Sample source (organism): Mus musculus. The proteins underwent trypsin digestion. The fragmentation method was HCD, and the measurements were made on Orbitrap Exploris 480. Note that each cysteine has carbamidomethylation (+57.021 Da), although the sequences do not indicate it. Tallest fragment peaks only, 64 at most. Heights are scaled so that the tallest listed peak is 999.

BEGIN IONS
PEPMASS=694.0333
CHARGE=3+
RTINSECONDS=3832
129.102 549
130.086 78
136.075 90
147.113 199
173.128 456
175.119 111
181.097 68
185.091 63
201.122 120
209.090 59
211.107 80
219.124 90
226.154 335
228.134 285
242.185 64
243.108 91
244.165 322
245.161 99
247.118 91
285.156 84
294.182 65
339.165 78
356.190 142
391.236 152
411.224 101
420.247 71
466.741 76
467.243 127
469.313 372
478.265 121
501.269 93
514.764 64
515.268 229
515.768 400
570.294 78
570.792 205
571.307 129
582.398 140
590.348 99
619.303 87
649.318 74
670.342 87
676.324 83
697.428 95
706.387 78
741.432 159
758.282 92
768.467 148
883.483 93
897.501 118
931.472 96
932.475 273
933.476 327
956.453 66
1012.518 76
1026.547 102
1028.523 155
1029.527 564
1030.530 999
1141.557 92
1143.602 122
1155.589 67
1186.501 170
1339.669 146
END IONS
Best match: LKNGLSQPSEEEADIPKPK
Posterior probability: 0.99
Modifications: none
Precursor mass error: -3.2 ppm
Bond coverage: 11 of 18
Protein: Nucleolar RNA helicase 2 (Ddx21, Q9JIK5)
Location: 147-165
Precursor neutral mass: 2079.078 Da
Marked peaks:
* 129.102 = y(1)-H2O
* 469.313 = y(4)
* 226.154 = y(2)-H2O
* 244.165 = y(2)
* 147.113 = y(1)
* 741.432 = b(7)
* 768.467 = y(7)
* 1339.669 = y(12)
* 582.398 = y(5)
* 897.501 = y(8)
* 1026.547 = y(9)
* 411.224 = b(8)-NH3^2
* 697.428 = y(6)
* 670.342 = y(12)^2
* 285.156 = int NGL
* 130.086 = y(1)-NH3
* 1155.589 = y(10)
* 242.185 = b(2)